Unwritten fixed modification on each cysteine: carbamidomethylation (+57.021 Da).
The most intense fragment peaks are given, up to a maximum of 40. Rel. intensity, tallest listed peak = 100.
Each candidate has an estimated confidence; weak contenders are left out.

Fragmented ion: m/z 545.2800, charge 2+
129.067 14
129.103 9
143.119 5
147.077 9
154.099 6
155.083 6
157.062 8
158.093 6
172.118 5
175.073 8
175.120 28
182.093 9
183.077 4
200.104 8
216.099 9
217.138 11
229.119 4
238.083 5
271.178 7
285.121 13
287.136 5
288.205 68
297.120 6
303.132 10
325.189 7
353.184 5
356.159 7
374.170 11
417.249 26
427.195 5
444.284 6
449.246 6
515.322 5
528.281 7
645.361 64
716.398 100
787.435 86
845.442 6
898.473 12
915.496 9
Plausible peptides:
#1 SSQAAVEELR (0.90)
PTMs: none | Molecular formula: C44H76N14O18 | Calculated monoisotopic mass: 1088.5462 Da | Precursor mass error: -0.7 ppm | Explained intensity: 82% | Source protein: SH3 domain-containing kinase-binding protein 1 (SH3KBP1, Q96B97) | Position in protein: 604-613 | Precursor neutral mass: 1088.545 Da | Residues the ladder does not order: V6-E7
Fragment ions:
ion	m/z
a2	147.08
b2-H2O	157.06
y1-NH3	158.09
b2	175.07
y1	175.12
internal QA	200.10
internal SQ	216.10
internal VE	229.12
y2-NH3	271.18
b3-H2O	285.12
internal SQA	287.14
y2	288.21
b3	303.13
b4-H2O	356.16
b4	374.17
y3	417.25
b5-H2O	427.20
y8-H2O^2+	449.25
y4-H2O	528.28
y5	645.36
y6	716.40
y7	787.44
y8-NH3	898.47
y8	915.50

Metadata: The sample analysed here came from Homo sapiens. Spectra were acquired by HCD fragmentation.